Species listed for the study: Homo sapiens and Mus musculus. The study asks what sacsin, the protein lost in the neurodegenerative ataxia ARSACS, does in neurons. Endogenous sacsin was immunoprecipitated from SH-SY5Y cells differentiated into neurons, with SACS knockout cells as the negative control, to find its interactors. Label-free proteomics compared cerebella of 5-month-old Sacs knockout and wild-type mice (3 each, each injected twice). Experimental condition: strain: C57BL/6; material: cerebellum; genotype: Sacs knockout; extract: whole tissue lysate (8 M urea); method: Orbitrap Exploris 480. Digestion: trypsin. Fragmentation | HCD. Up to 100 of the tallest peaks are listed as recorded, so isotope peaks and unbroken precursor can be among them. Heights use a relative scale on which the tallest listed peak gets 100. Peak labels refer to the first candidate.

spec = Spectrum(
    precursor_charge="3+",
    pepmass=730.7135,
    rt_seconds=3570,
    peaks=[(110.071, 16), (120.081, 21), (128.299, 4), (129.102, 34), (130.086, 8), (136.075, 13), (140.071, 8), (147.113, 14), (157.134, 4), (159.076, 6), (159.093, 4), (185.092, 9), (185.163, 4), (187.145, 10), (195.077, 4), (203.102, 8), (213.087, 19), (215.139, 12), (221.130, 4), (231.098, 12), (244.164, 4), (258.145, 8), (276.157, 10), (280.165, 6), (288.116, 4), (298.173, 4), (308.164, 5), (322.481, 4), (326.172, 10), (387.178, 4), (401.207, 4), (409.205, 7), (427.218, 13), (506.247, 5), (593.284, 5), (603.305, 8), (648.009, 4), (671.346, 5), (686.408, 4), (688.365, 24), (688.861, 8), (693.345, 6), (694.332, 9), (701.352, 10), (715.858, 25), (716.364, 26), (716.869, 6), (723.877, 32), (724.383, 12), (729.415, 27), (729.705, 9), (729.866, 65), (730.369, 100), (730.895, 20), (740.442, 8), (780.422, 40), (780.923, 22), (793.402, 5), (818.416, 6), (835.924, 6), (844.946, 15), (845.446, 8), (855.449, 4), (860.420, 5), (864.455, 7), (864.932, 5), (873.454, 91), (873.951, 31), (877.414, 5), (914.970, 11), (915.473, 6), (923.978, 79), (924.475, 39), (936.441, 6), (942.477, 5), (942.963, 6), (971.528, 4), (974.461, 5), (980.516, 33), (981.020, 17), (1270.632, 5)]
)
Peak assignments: 129.102 -> y1-H2O, 130.086 -> y1-NH3, 147.113 -> y1, 159.076 -> internal TG, 187.145 -> internal TL-CO, 203.102 -> y3^2, 213.087 -> b2-H2O, 215.139 -> internal TL, 231.098 -> b2, 258.145 -> y2-H2O, 276.157 -> y2, 326.172 -> b3-H2O, 427.218 -> b4-H2O, 506.247 -> y4, 593.284 -> y5, 603.305 -> y10^2, 688.365 -> y12^2, 688.861 -> y12^2 iso1, 694.332 -> y6, 723.877 -> y13^2, 724.383 -> y13^2 iso1, 780.422 -> y14^2, 780.923 -> y14^2 iso1, 793.402 -> y7, 835.924 -> y15-H2O^2, 844.946 -> y15^2, 845.446 -> y15^2 iso1, 864.455 -> y16-H2O^2, 864.932 -> y16-NH3^2, 873.454 -> y16^2, 873.951 -> y16^2 iso1, 914.970 -> y17-H2O^2, 915.473 -> y17-H2O^2 iso1, 923.978 -> y17^2, 924.475 -> y17^2 iso1, 971.528 -> y18-H2O^2, 980.516 -> y18^2, 981.020 -> y18^2 iso1
Peptide call: ETLTGELAGLRQQVTSTEEK
Reliability: 99%
Alternative assignments: none close
Mods: none
Chemical formula: C91H156N26O36
Theoretical neutral mass: 2189.1176 Da
Error: +0.5 ppm
Matched intensity: 58%
Bonds covered: 15 of 19
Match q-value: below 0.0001
Protein: Rootletin (Crocc, Q8CJ40)
Species: Mus musculus
Neutral mass: 2189.119 Da
Residues the ladder does not order: E1-T2, G9-L10, R11-Q13